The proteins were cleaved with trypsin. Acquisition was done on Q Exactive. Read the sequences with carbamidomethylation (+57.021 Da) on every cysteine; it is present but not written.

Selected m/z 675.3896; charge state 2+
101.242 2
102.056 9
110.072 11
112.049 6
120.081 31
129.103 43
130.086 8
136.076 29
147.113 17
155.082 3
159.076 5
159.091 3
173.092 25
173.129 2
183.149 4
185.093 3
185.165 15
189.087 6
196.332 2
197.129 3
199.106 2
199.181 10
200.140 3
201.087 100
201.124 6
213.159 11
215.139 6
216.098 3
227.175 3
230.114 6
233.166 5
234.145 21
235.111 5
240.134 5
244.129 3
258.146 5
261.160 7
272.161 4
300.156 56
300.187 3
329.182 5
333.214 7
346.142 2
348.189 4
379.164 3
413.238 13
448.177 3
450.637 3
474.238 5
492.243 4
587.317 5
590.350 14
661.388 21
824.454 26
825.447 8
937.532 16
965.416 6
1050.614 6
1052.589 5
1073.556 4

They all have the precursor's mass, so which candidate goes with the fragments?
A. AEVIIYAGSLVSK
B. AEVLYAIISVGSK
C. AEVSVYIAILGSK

(A)
Matched b and y ions per candidate: 11 for A, 8 for B and 5 for C.

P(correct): 99%
Annotated peaks: y1+ +K at 147.113, y2+ +S at 234.145, y3+ +V at 333.214, y6+ +GSL at 590.350, y7+ +A at 661.388, y8+ +Y at 824.454, y9+ +I at 937.532, y10+ +I at 1050.614, b2+ +AE at 201.087, b3+ +V at 300.156, b4+ +I at 413.238, y1-H2O+ at 129.103, y1-NH3+ at 130.086, a2+ at 173.092, a3+ at 272.161, internal-SL-CO at 173.129, internal-VI-CO at 185.165, internal-II-CO at 199.181, internal-SL at 201.124, internal-VI at 213.159, internal-AGS at 216.098, internal-II at 227.175, internal-GSL-H2O at 240.134, internal-GSL at 258.146, internal-AGSL at 329.182, internal-YAGS at 379.164, immonium E at 102.056, immonium Y at 136.076